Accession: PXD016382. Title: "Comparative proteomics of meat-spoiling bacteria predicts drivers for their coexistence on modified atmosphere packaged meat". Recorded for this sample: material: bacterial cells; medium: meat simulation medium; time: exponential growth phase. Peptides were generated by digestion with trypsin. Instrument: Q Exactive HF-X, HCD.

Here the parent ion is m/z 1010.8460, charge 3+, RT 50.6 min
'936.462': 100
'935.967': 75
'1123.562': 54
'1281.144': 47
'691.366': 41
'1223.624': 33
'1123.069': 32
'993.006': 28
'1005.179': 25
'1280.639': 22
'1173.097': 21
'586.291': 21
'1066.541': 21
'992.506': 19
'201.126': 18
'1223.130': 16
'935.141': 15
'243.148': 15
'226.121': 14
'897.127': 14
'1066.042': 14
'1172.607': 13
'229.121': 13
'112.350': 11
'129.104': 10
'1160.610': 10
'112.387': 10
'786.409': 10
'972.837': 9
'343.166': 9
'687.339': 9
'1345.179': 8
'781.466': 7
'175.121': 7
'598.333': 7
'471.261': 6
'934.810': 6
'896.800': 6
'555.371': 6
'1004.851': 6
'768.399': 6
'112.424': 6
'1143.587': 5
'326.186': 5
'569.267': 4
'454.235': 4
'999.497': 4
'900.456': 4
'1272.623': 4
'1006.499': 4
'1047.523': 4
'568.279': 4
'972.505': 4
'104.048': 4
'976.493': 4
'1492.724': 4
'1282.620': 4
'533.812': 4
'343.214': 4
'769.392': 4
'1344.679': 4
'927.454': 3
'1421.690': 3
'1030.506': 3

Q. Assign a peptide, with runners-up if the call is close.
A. DLNKDTVNFIPNYDGEEREPEVLPAR
Probability correct: 99%

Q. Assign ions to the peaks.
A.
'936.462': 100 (y16²⁺ 13C)
'935.967': 75 (y16²⁺)
'1123.562': 54 (y19²⁺ 13C)
'1281.144': 47 (y22²⁺ 13C)
'691.366': 41 (y12²⁺)
'1223.624': 33 (y21²⁺ 13C)
'1123.069': 32 (y19²⁺)
'993.006': 28 (y17²⁺ 13C)
'1005.179': 25 (parent-NH3³⁺)
'1280.639': 22 (y22²⁺)
'1173.097': 21 (?)
'586.291': 21 (b5)
'1066.541': 21 (y18²⁺ 13C)
'992.506': 19 (y17²⁺)
'201.126': 18 (a2)
'1223.130': 16 (y21²⁺)
'935.141': 15 (y24³⁺ 13C)
'243.148': 15 (int. NK)
'226.121': 14 (?)
'897.127': 14 (?)
'1066.042': 14 (y18²⁺)
'1172.607': 13 (y20²⁺)
'229.121': 13 (b2)
'112.350': 11 (?)
'129.104': 10 (?)
'1160.610': 10 (b10)
'112.387': 10 (?)
'786.409': 10 (b7)
'972.837': 9 (y25³⁺ 13C)
'343.166': 9 (b3)
'687.339': 9 (b6)
'1345.179': 8 (y23²⁺ 13C)
'781.466': 7 (y7)
'175.121': 7 (y1)
'598.333': 7 (y10²⁺)
'471.261': 6 (b4)
'934.810': 6 (y24³⁺)
'896.800': 6 (?)
'555.371': 6 (y5)
'1004.851': 6 (parent-H2O³⁺)
'768.399': 6 (b7-H2O)
'112.424': 6 (?)
'1143.587': 5 (b10-NH3)
'326.186': 5 (y3-NH3)
'569.267': 4 (b5-NH3)
'454.235': 4 (b4-NH3)
'999.497': 4 (?)
'900.456': 4 (b8)
'1272.623': 4 (?)
'1006.499': 4 (?)
'1047.523': 4 (b9)
'568.279': 4 (b5-H2O)
'972.505': 4 (y25³⁺)
'104.048': 4 (?)
'976.493': 4 (?)
'1492.724': 4 (?)
'1282.620': 4 (?)
'533.812': 4 (y9²⁺)
'343.214': 4 (y3)
'769.392': 4 (?)
'1344.679': 4 (y23²⁺)
'927.454': 3 (y16-NH3²⁺)
'1421.690': 3 (?)
'1030.506': 3 (b9-NH3)